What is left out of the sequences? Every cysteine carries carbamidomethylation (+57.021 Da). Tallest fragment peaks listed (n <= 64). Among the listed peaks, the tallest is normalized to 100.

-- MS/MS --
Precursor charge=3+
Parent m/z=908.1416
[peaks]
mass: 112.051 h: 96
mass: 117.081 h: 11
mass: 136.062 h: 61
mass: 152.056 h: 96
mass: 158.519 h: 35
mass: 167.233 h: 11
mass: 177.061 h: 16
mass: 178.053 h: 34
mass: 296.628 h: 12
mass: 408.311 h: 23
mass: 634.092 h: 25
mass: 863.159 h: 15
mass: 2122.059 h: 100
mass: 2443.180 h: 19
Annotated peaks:
2122.059: b19
Shortlist:
#1 QILVFLDAMVMNKPEFMGGVIQNK (60%)

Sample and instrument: Sample from Escherichia coli. Conditions of this sample: strain: chi1488 (minicell-producing); material: minicells (cell poles); extract: anti-GFP pull-down of MS2-GFP-bound RNA, on-bead tryptic digest. The enzyme used for digestion was trypsin. MS instrument: Q Exactive Plus. Charge deconvolution was applied to those fragments whose charge was readable.